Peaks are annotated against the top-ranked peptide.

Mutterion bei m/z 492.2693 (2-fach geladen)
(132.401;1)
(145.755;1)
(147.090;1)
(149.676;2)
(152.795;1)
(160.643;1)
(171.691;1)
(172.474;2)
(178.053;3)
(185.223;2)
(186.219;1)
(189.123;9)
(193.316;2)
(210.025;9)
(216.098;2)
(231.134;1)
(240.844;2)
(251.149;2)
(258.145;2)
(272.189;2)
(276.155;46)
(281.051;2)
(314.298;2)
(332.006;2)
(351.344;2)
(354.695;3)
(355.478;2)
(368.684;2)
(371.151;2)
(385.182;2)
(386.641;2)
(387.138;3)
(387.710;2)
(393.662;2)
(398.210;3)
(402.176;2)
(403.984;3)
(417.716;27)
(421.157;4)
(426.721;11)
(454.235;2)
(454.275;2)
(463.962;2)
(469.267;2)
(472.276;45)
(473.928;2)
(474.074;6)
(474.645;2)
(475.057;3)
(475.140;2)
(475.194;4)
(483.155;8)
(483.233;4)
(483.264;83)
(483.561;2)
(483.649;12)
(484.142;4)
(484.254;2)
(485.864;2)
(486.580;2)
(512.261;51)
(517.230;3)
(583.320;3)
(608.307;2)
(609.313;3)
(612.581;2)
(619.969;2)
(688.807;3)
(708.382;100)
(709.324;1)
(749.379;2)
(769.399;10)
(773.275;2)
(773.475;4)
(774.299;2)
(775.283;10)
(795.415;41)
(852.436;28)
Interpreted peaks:
y2 +GL: 189.12
y3 +S: 276.16
y5 +PV: 472.28
b2 +HI: 251.15
b5 +GGF: 512.26
b6 +P: 609.31
b7 +V: 708.38
b7(2+): 354.70
b8 +S: 795.42
b8(2+): 398.21
b9 +G: 852.44
b9(2+): 426.72
y3-H2O: 258.15
b9-H2O(2+): 417.72
p-H2O(2+): 483.26
Candidate: HIGGFPVSGL, almost certain, 98%
Mods: none
Elemental formula: C46H70N12O12
Calculated mass: 982.5236 Da
Mass error: +0.4 ppm
Matched intensity: 72%
Bonds covered: 6 of 9
Source protein: Probable malate:quinone oxidoreductase 1 (mqo1, P65421)
Location: 261-270
Species: Staphylococcus aureus
Precursor neutral mass: 982.524 Da
Stretches of unproven order: H1-I2, G3-F5

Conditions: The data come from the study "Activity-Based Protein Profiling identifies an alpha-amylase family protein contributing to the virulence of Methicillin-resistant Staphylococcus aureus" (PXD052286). Source species: Staphylococcus aureus. Recorded for this sample: strain: USA300 JE2; material: cells; medium: tryptic soy agar with 100 mM MgCl2; time: 24 h growth; extract: streptavidin enrichment of probe-labelled proteins. Digestion protease: trypsin. Fragmentation: CID; instrument: LTQ Orbitrap.